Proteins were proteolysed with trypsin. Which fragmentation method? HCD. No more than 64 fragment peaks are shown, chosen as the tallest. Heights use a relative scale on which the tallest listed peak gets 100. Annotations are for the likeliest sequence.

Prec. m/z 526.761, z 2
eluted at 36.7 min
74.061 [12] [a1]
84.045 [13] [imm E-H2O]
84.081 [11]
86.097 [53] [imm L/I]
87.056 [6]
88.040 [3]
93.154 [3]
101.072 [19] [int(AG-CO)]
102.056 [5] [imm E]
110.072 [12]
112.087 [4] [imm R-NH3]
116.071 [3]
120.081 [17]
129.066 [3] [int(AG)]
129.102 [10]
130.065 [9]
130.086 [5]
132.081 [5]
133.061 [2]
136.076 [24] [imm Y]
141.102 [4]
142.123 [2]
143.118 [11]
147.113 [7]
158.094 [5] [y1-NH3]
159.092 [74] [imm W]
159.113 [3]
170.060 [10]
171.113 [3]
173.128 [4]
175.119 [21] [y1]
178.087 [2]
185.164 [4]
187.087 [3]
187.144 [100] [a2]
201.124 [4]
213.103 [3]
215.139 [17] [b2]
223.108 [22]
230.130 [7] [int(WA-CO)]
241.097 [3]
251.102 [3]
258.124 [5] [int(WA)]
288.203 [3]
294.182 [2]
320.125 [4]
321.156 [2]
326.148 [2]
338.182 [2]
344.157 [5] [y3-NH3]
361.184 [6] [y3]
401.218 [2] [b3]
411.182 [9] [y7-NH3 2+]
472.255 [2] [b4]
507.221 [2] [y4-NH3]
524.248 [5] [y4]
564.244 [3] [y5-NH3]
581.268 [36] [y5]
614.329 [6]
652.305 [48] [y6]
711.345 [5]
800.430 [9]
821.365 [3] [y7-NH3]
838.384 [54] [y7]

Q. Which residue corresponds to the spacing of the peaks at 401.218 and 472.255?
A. That is a gap of 71.037, so it matches alanine (A) (residue mass 71.037).

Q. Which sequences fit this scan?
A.
- TLWAGYGER (confidence 99%)